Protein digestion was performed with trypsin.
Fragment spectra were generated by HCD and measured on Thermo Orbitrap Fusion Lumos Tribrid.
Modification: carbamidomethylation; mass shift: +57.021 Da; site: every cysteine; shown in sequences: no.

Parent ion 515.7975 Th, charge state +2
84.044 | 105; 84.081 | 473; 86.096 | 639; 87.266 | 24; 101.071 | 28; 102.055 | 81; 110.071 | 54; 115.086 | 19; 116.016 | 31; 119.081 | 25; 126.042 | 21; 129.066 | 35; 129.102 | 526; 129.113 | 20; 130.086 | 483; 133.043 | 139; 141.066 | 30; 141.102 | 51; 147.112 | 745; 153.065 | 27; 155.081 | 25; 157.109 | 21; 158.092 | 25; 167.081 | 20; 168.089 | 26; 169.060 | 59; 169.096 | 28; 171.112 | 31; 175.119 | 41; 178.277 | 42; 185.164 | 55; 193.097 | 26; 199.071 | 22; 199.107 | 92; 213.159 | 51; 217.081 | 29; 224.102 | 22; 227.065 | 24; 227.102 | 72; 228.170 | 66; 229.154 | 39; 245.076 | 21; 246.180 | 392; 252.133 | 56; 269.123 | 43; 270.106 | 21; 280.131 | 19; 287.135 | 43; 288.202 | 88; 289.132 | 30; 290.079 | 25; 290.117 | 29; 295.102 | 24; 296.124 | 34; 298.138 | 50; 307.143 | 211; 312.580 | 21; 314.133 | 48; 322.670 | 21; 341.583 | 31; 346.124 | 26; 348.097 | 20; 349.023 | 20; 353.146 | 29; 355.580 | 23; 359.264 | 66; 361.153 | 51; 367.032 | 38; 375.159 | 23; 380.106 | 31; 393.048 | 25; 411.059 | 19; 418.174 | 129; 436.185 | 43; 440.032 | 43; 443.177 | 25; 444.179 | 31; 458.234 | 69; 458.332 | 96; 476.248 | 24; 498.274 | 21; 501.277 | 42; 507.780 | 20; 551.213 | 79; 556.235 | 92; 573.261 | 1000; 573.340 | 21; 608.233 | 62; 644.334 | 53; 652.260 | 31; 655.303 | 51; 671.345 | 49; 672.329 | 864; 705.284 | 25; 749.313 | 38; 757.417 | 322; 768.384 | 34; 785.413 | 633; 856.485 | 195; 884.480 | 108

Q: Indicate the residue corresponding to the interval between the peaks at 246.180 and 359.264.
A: Difference 113.084, in line with leucine or isoleucine (L/I) (residue mass 113.084).

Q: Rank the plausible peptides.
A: RATEDVLVK
Chance of being right: 0.99

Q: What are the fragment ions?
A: imm. E-H2O at 84.044 | imm. K-NH3 at 84.081 | imm. L/I at 86.096 | imm. E at 102.055 | y1-H2O at 129.102 | a1 at 129.113 | y1-NH3 at 130.086 | y1 at 147.112 | int(VL-CO) at 185.164 | int(VL) at 213.159 | int(ED-CO) at 217.081 | int(ED-H2O) at 227.065 | y2-H2O at 228.170 | y2-NH3 at 229.154 | int(ED) at 245.076 | y2 at 246.180 | b5++ at 287.135 | int(TED) at 346.124 | y3 at 359.264 | b4 at 458.234 | y4 at 458.332 | b5-NH3 at 556.235 | b5 at 573.261 | a6 at 644.334 | b6-NH3 at 655.303 | b6 at 672.329 | a7 at 757.417 | b7-NH3 at 768.384 | b7 at 785.413 | a8 at 856.485 | b8 at 884.480